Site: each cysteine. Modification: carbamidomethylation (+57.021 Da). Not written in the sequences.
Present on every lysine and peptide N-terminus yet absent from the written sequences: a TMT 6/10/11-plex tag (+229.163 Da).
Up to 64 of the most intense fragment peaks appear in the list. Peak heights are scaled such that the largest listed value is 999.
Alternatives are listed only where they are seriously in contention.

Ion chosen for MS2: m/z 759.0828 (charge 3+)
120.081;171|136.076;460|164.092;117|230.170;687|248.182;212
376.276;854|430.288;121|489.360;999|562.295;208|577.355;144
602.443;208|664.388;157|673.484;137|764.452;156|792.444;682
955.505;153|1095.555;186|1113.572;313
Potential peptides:
1. SLFSQYGTVTECAIIK, 0.99
PTMs: only the fixed ones
Molecular formula: C97[13C]8H169N21[15N]2O30S
Matched intensity: 91%
Bond coverage: 10 of 15
Measured neutral mass: 2274.227 Da
Order not shown by the fragments: S1-L2, G7-T8, V9-C12
Marked peaks:
120.081;171 <immonium F>|136.076;460 <immonium Y>|164.092;117 <n/a>|230.170;687 <tag ion>|248.182;212 <n/a>
376.276;854 <y1>|430.288;121 <b2>|489.360;999 <y2>|562.295;208 <n/a>|577.355;144 <b3>
602.443;208 <y3>|664.388;157 <b4>|673.484;137 <y4>|764.452;156 <a5>|792.444;682 <b5>
955.505;153 <b6>|1095.555;186 <b8-H2O>|1113.572;313 <b8>

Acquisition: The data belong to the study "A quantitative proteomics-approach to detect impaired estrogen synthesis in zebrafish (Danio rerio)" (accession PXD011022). Sample source (organism): Danio rerio. Conditions of this sample: material: liver; time: 21 days exposure. Digestion enzyme: trypsin. Recorded on Q Exactive.